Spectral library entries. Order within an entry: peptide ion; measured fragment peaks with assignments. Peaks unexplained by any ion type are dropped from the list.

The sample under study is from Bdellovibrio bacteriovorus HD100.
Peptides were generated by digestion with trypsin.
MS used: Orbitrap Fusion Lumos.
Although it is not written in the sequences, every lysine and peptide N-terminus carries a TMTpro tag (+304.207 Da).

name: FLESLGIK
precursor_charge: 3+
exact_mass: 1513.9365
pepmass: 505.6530
x: [305.214,424.288,451.320,452.284,537.372,564.405,565.366,621.425,666.414,694.409,753.443,763.430,781.441,876.515,894.524,951.550]
i: [10,5,100,36,3,14,34,53,4,43,5,38,46,3,3,19]
ann: ["tag ion","a1","y1","b1","a2","y2","b2","y3","a3","b3","a4","b4-H2O","b4","b5-H2O","b5","b6"]
Estimated probability: 0.99

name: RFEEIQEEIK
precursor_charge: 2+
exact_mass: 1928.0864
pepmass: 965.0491
x: [305.214,451.321,461.314,564.404,693.448,737.427,866.463,956.045,956.536,1208.658,1236.651,1365.697,1478.784]
i: [34,59,17,31,19,23,52,18,100,18,27,40,36]
ann: ["tag ion","y1","b1","y2","y3","b3","b4","precursor-H2O++","precursor-NH3++","a7","b7","b8","b9"]
Estimated probability: 0.99

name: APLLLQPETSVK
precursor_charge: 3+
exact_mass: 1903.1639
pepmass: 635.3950
x: [199.107,227.102,242.150,305.213,310.140,328.150,348.255,376.251,451.319,473.780,482.785,537.809,550.388,558.393,586.387,637.419,671.477,699.472,738.467,784.564,812.556,867.508,912.619,940.613,946.556,964.562,1075.597]
i: [10,16,8,5,3,9,4,48,61,10,13,9,22,5,73,25,9,100,29,3,31,10,3,20,4,46,3]
ann: ["internal PE-CO","internal PE","internal LQ","tag ion","internal PET-H2O","internal PET","a1","b1","y1","y6-H2O++","y6++","y7-H2O++","y2","a3","b3","y3","a4","b4","y4","a5","b5","y5","a6","b6","y6-H2O","y6","y7-NH3"]
Estimated probability: 0.99

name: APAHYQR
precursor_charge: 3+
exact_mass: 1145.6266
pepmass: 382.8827
x: [110.071,136.076,175.119,209.104,273.135,286.151,292.129,301.129,302.154,303.177,305.214,337.672,341.204,348.257,376.251,386.199,449.214,466.241,473.304,516.347,544.341,586.274,603.300,674.337,754.363,771.389]
i: [53,7,18,2,4,7,5,8,31,14,13,5,6,13,100,16,6,73,8,19,57,4,35,22,5,43]
ann: ["imm. H","imm. Y","y1","internal AH","internal HY-CO","y2-NH3","internal YQ","internal HY","y4++","y2","tag ion","y5++","b4++","a1","b1","y6++","y3-NH3","y3","b2","a3","b3","y4-NH3","y4","y5","y6-NH3","y6"]
Estimated probability: 0.99

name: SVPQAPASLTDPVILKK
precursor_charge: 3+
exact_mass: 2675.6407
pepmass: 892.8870
x: [226.118,238.119,256.128,297.155,305.214,392.245,442.313,451.319,463.320,473.303,491.314,555.397,555.899,585.289,653.457,716.426,759.468,787.462,883.620,996.704,1093.677,1094.171,1109.786,1305.901,1371.735,1420.944,1521.983]
i: [13,10,12,14,12,45,9,26,22,17,100,11,14,16,94,36,12,83,25,28,16,26,18,35,28,10,13]
ann: ["internal PQ","internal PAS-H2O","internal PAS","internal PQA","tag ion","b1","y2++","y1","a2","b2-H2O","b2","y4++","y4++ 13C","internal PASLTD","y6++","b4","a5","b5","y2","y3","y15++","y15++ 13C","y4","y6","b11","y7","y8"]
Estimated probability: 0.99